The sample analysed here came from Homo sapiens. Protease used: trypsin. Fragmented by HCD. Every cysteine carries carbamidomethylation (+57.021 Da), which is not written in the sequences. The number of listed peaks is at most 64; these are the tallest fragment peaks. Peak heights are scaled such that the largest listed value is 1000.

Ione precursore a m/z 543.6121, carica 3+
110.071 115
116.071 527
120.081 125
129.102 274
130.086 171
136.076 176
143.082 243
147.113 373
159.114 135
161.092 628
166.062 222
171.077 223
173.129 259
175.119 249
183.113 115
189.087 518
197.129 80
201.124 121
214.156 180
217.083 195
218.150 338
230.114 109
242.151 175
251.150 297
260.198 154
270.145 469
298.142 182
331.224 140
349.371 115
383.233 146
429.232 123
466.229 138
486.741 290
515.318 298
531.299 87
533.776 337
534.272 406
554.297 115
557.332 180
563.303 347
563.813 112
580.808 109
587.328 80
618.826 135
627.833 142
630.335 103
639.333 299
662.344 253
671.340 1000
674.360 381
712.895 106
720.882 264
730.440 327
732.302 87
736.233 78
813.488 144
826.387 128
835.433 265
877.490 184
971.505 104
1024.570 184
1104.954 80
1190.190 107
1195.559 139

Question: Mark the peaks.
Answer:
| m/z | ion |
|---|---|
| 147.113 | y1+ |
| 218.150 | y2+ |
| 515.318 | y5+ |
| 730.440 | y7+ |
| 877.490 | y8+ |
| 1024.570 | y9+ |
| 563.303 | y10++ |
| 627.833 | y11++ |
| 671.340 | y12++ |
| 720.882 | y13++ |
| 189.087 | b2+ |
| 129.102 | y1-H2O+ |
| 130.086 | y1-NH3+ |
| 201.124 | y2-NH3+ |
| 813.488 | y8-CH4SO+ |
| 554.297 | y10-H2O++ |
| 618.826 | y11-H2O++ |
| 662.344 | y12-H2O++ |
| 171.077 | b2-H2O+ |
| 270.145 | b3-H2O+ |
| 161.092 | a2+ |
| 217.083 | internal SE |
| 120.081 | immonium F |

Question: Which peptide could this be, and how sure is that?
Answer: STVSETFM[Oxidation]SKPSIAK, confident, 99%

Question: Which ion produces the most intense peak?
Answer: The signal at m/z 671.340 corresponds to y12++, namely the last 12 residues (SETFMSKPSIAK), charge 2+.

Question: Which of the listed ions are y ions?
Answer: y1, y2, y5, y7, y8, y9, y10, y11, y12 and y13.

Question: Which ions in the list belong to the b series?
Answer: b2.

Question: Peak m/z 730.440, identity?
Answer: The m/z 730.440 peak is y7+, meaning the last 7 residues (SKPSIAK), charge 1+.